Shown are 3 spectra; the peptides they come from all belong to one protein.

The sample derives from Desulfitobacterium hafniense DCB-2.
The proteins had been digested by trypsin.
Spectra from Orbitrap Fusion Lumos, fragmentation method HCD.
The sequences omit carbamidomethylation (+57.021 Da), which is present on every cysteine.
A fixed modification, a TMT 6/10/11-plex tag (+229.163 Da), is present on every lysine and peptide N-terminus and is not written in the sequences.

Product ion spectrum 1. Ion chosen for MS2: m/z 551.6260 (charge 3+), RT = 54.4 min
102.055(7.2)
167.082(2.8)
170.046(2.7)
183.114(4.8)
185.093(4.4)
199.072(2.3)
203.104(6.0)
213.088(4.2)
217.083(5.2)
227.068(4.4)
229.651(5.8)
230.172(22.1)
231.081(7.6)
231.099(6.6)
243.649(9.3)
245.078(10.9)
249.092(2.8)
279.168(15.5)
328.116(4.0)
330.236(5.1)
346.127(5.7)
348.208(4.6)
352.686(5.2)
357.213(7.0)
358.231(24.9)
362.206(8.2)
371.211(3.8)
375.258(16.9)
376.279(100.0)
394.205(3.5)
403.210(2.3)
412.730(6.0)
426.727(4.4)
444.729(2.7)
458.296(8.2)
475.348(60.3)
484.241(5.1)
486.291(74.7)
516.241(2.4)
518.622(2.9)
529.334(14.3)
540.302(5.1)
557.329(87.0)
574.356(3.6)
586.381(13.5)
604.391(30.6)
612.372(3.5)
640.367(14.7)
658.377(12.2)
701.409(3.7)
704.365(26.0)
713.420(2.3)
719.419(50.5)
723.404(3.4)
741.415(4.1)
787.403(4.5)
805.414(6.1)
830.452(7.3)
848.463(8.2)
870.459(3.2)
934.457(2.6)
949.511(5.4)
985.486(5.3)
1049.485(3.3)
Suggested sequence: QQAM[Oxidation]TEDEVK 99%
Explained peaks:
mz,ion
376.279,y1
475.348,y2
604.391,y3
719.419,y4
848.463,y5
949.511,y6
358.231,b1
486.291,b2
557.329,b3
704.365,b4
805.414,b5
934.457,b6
1049.485,b7
586.381,y3-H2O
701.409,y4-H2O
830.452,y5-H2O
540.302,b3-NH3
640.367,b4-CH4SO
741.415,b5-CH4SO
787.403,b5-H2O
870.459,b6-CH4SO
985.486,b7-CH4SO
330.236,a1
458.296,a2
529.334,a3
203.104,internal TE-CO
213.088,internal TE-H2O
217.083,internal ED-CO
227.068,internal ED-H2O
231.081,internal M[Oxidation]T-H2O
231.099,internal TE
245.078,internal ED
249.092,internal M[Oxidation]T
328.116,internal TED-H2O
346.127,internal TED
102.055,imm E
230.172,tag ion

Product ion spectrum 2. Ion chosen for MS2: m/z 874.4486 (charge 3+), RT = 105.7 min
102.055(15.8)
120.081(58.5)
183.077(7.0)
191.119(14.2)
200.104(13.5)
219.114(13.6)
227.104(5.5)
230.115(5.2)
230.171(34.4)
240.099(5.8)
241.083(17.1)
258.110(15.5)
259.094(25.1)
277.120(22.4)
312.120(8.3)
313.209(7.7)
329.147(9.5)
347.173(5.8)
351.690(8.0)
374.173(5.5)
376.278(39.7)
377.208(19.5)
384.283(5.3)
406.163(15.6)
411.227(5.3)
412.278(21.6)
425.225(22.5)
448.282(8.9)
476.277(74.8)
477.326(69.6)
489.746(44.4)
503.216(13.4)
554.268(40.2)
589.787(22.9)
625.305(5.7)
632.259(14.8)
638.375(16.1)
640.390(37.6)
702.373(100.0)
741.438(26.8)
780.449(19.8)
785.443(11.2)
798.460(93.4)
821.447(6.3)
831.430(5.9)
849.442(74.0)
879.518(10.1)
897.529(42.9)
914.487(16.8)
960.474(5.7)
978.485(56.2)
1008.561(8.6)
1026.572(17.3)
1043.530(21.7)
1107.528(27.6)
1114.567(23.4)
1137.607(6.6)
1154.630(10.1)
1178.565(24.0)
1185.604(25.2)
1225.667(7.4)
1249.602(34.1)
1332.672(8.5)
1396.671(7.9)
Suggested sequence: M[Oxidation]VPEFEEAAFAQEVGTYTK 99%
Explained peaks:
mz,ion
376.278,y1
477.326,y2
640.390,y3
741.438,y4
798.460,y5
897.529,y6
1026.572,y7
1154.630,y8
1225.667,y9
377.208,b1
476.277,b2
702.373,b4
849.442,b5
978.485,b6
1107.528,b7
1178.565,b8
1249.602,b9
1396.671,b10
780.449,y5-H2O
879.518,y6-H2O
1008.561,y7-H2O
1137.607,y8-NH3
1114.567,y18-NH3++
412.278,b2-CH4SO
638.375,b4-CH4SO
785.443,b5-CH4SO
831.430,b5-H2O
914.487,b6-CH4SO
1043.530,b7-CH4SO
1185.604,b9-CH4SO
1332.672,b10-CH4SO
448.282,a2
821.447,a5
191.119,internal AF-CO
200.104,internal AQ
219.114,internal AF
227.104,internal PE
230.115,internal QE-CO
240.099,internal QE-H2O
241.083,internal EE-H2O
258.110,internal QE
259.094,internal EE
277.120,internal EF
329.147,internal AQE
347.173,internal FAQ
374.173,internal PEF
406.163,internal EFE
503.216,internal PEFE
632.259,internal PEFEE
102.055,imm E
120.081,imm F
230.171,tag ion

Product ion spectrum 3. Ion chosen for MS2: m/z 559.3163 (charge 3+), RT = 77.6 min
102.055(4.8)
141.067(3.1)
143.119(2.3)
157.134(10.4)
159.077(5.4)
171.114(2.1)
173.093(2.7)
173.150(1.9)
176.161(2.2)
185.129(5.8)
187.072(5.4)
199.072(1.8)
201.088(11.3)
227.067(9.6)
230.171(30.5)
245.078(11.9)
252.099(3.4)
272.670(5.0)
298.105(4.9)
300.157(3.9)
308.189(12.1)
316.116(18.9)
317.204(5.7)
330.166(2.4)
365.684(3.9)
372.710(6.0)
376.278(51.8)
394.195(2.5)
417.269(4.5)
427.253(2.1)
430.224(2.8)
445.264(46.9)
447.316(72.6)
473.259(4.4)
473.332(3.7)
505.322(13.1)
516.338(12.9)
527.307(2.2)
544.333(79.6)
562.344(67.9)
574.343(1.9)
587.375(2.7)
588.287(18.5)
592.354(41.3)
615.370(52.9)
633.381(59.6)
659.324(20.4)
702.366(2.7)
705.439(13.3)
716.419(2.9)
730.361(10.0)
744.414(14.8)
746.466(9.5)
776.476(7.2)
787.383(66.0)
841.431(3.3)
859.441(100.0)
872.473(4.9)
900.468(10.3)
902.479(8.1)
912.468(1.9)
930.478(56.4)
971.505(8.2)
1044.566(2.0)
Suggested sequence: SQVAEDALADAK 99%
Explained peaks:
mz,ion
376.278,y1
447.316,y2
562.344,y3
633.381,y4
746.466,y5
317.204,b1
445.264,b2
544.333,b3
615.370,b4
744.414,b5
859.441,b6
930.478,b7
272.670,y3-H2O++
308.189,y4-H2O++
427.253,b2-H2O
527.307,b3-NH3
841.431,b6-H2O
912.468,b7-H2O
417.269,a2
516.338,a3
587.375,a4
716.419,a5
902.479,a7
143.119,internal VA-CO
157.134,internal AL-CO
159.077,internal DA-CO
171.114,internal VA
173.093,internal AE-CO
185.129,internal AL
187.072,internal DA
201.088,internal AE
227.067,internal ED-H2O
245.078,internal ED
298.105,internal AED-H2O
300.157,internal VAE
316.116,internal AED
102.055,imm E
230.171,tag ion

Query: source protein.
peptidylprolyl isomerase (Dhaf_0132, B8FZB8).

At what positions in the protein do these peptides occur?
QQAMTEDEVK (126-135), MVPEFEEAAFAQEVGTYTK (227-245), SQVAEDALADAK (275-286).

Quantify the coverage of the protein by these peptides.
They cover 41 of 315 residues (13%).